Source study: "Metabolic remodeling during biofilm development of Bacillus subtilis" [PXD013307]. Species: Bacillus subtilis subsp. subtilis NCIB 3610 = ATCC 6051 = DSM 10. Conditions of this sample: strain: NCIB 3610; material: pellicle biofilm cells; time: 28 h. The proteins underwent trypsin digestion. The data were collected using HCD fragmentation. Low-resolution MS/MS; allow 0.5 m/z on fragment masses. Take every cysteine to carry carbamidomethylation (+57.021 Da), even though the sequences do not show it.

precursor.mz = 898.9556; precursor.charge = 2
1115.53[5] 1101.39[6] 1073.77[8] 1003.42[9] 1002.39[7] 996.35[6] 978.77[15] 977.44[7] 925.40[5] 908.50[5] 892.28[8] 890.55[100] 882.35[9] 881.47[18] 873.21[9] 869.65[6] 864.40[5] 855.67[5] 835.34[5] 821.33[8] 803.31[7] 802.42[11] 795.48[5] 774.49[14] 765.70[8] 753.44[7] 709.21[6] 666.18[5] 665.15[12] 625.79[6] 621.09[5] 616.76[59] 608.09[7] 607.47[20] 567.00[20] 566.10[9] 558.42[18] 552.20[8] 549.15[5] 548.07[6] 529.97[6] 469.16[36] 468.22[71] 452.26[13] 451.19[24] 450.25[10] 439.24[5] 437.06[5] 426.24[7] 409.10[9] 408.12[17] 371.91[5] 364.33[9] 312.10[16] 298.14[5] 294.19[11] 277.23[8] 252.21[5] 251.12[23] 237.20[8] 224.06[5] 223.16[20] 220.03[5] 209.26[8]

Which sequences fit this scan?
SYLSDVHAEVIDHRR
Conf.: 95%

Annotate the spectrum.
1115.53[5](y9-NH3) 1101.39[6](b10) 1073.77[8](unknown) 1003.42[9](unknown) 1002.39[7](b9) 996.35[6](unknown) 978.77[15](unknown) 977.44[7](y8-H2O) 925.40[5](unknown) 908.50[5](unknown) 892.28[8](unknown) 890.55[100](unknown) 882.35[9](unknown) 881.47[18](unknown) 873.21[9](b8) 869.65[6](unknown) 864.40[5](unknown) 855.67[5](unknown) 835.34[5](unknown) 821.33[8](unknown) 803.31[7](b7 isotope) 802.42[11](b7) 795.48[5](y6) 774.49[14](unknown) 765.70[8](unknown) 753.44[7](unknown) 709.21[6](unknown) 666.18[5](b6 isotope) 665.15[12](b6) 625.79[6](unknown) 621.09[5](unknown) 616.76[59](y10 2+) 608.09[7](unknown) 607.47[20](unknown) 567.00[20](y9 2+) 566.10[9](b5) 558.42[18](unknown) 552.20[8](unknown) 549.15[5](unknown) 548.07[6](b5-H2O) 529.97[6](unknown) 469.16[36](unknown) 468.22[71](y3) 452.26[13](unknown) 451.19[24](b4) 450.25[10](y3-H2O) 439.24[5](unknown) 437.06[5](unknown) 426.24[7](unknown) 409.10[9](unknown) 408.12[17](unknown) 371.91[5](unknown) 364.33[9](b3) 312.10[16](unknown) 298.14[5](unknown) 294.19[11](unknown) 277.23[8](unknown) 252.21[5](unknown) 251.12[23](b2) 237.20[8](unknown) 224.06[5](unknown) 223.16[20](a2) 220.03[5](unknown) 209.26[8](unknown)

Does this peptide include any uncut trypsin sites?
The missed-cleavage count is 1, with no cut after R14.

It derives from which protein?
5-amino-6-(5-phospho-D-ribitylamino)uracil phosphatase YitU (yitU, P70947), residues 166 to 180.

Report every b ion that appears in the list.
b2, b3, b4, b5, b6, b7, b8, b9 and b10.

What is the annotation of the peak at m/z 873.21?
m/z 873.21 is labelled b8, which refers to the first 8 residues (SYLSDVHA), charge 1+.